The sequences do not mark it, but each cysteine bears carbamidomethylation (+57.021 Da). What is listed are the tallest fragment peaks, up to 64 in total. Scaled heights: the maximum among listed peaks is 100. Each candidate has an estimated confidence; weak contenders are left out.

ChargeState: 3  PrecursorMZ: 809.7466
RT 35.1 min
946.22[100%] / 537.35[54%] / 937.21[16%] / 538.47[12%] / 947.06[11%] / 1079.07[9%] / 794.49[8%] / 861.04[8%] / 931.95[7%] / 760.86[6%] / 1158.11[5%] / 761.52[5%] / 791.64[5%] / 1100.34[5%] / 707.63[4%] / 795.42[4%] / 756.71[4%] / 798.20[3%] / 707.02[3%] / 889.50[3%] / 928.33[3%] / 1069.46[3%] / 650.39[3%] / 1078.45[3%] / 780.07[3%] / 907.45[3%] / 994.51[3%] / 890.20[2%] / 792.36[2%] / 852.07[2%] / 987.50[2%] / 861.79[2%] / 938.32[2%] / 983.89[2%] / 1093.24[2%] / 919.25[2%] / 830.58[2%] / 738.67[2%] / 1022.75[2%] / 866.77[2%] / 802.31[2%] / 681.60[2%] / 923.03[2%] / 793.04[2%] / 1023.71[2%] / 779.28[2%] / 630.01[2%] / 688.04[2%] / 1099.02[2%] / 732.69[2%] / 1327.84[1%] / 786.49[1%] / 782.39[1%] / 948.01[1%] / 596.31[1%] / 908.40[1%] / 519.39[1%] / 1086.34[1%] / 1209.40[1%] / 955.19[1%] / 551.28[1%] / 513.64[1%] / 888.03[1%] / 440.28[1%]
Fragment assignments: 537.35 (y5) | 650.39 (y6 +I) | 794.49 (y8 +SG) | 907.45 (y9 +L) | 987.50 (b8) | 1100.34 (b9 +L) | 760.86 (b13^2+) | 861.04 (b15^2+ +LS) | 946.22 (b17^2+ +GI) | 994.51 (b18^2+ +P) | 1078.45 (b20^2+ +PA) | 852.07 (b15-H2O^2+) | 937.21 (b17-H2O^2+) | 538.47 (y5 isotope) | 795.42 (y8 isotope) | 908.40 (y9 isotope)
Suggested sequence: TMTKDCHLLGTFDLSGIPPAPR (99%)
Modifications: only the fixed ones | Elemental formula: C106H171N29O32S2 | Theoretical neutral mass: 2426.2086 Da | Intensity explained: 65% | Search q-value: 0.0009 | Observed mass: 2426.218 Da | Order not fixed by the main ion series: T1-L8, G10-D13, P19-A20, P21-R22

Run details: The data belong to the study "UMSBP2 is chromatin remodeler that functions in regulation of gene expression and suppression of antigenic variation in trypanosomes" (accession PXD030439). Derived from Trypanosoma brucei. Sample details: material: cell lysate; treatment: affinity pull-down with TbUMSBP2 bait; extract: high-salt eluate, SDS-PAGE gel band, tryptic digest. Proteolytic enzyme: trypsin. Mass spectrometer: LTQ Orbitrap. Fragmentation method: CID. Fragment tolerance: 0.5 m/z.